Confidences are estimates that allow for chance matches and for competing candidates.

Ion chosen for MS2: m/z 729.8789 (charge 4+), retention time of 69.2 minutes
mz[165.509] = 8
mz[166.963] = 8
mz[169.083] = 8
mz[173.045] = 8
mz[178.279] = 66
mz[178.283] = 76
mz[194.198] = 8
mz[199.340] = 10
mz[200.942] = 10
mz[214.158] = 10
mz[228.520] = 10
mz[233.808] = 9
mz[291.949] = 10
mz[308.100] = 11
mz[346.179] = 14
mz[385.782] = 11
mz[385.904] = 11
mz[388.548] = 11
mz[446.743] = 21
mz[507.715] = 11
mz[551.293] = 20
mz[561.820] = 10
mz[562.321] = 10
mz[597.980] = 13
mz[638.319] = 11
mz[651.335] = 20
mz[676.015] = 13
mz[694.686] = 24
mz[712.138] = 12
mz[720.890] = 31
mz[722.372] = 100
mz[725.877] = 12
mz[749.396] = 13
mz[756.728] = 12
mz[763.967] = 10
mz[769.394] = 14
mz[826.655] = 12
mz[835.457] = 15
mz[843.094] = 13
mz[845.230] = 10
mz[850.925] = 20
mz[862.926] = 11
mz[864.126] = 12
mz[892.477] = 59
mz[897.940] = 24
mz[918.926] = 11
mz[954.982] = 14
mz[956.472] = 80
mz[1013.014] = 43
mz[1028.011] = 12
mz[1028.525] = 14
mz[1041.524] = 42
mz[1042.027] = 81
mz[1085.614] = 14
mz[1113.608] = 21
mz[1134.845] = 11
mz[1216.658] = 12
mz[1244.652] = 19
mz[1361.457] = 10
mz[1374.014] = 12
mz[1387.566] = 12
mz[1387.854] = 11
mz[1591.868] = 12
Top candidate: AAHTGLPTIFLYDHYPGGIGLAEEVFK [90%]
Mods: none; Calculated mass: 2915.4858 Da; Share of listed intensity explained: 49%; Cleavages seen: 11 of 26; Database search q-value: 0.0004; Order not fixed by the main ion series: A1-L6, P7-T8, F10-L11, Y12-H14, P16-G18, E23-K27
Peak assignments: 722.372 is y6; 1042.027 is b20^2+ isotope; 956.472 is b18^2+; 892.477 is y8; 1013.014 is b19^2+; 1041.524 is b20^2+; 694.686 is b20^3+; 897.940 is y16^2+; 446.743 is y8^2+; 651.335 is y5; 850.925 is b15^2+; 551.293 is b6; 835.457 is y7; 769.394 is b14^2+; 749.396 is b8; 1216.658 is y12; 1028.011 is y18^2+; 562.321 is b11^2+ isotope; 561.820 is b11^2+

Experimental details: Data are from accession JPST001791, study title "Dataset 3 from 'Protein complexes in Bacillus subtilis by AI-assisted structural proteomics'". The sample was prepared from Bacillus subtilis subsp. subtilis str. 168. Sample details: strain: 168; material: cells, soluble proteome; treatment: in-cell crosslinking with DSSO; extract: crosslinked peptides enriched by cation exchange and size exclusion chromatography. Enzymatic digestion was performed using trypsin. Source instrument: Orbitrap Fusion Lumos.